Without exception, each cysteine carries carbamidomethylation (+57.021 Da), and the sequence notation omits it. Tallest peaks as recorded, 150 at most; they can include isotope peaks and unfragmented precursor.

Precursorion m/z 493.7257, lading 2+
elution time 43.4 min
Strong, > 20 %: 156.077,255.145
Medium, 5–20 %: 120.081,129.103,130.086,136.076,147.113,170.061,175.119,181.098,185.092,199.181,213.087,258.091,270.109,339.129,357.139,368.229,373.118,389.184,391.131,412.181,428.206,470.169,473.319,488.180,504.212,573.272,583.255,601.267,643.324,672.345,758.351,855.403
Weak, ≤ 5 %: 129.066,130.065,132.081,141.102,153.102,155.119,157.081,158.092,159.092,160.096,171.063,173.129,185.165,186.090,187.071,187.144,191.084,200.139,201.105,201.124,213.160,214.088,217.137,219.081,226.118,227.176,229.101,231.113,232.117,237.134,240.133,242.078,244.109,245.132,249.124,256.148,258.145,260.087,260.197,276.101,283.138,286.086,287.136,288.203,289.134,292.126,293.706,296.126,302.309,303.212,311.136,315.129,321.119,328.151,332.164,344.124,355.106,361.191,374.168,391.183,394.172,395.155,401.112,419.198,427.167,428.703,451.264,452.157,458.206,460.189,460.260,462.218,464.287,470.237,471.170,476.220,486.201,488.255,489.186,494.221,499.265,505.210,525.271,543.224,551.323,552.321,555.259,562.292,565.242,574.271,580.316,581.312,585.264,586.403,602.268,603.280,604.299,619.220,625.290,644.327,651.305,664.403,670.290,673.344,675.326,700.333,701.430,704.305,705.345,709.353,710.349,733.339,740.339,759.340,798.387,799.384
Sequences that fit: {"MPDGSMLVH": "99%"}
Modifications: none | Calculated mass: 985.4361 Da | Mass error: +0.7 ppm | Intensity explained: 47% | Bonds covered: 7 of 8 | Residues the ladder does not order: G4-S5
Labelled peaks: y1 = 156.08 | y1 M+1 = 157.08 | a2 = 201.11 | b2 = 229.10 | y2-H2O = 237.13 | DGS-H2O internal = 242.08 | y2 = 255.15 | y2 M+1 = 256.15 | GSM-H2O internal = 258.09 | DGS internal = 260.09 | PDG internal = 270.11 | GSM internal = 276.10 | SML internal = 332.16 | b3 = 344.12 | PDGS internal = 357.14 | y3 = 368.23 | GSML internal = 389.18 | DGSM internal = 391.13 | y8-H2O 2+ = 419.20 | y8 2+ = 428.21 | a5 = 460.19 | b5-H2O = 470.17 | b5-H2O M+1 = 471.17 | b5 = 488.18 | b5 M+1 = 489.19 | y4 = 499.27 | PDGSML internal = 601.27 | PDGSML internal M+1 = 602.27 | b6 = 619.22 | y6 = 643.32 | y6 M+1 = 644.33 | y7-H2O = 740.34 | y7 = 758.35 | y8 = 855.40

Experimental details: The sample analysed here came from Mus musculus. Sample conditions: material: prostate; treatment: untreated; time: 8 weeks. Peptides were produced with trypsin as the protease. Which instrument and fragmentation? Q Exactive and HCD.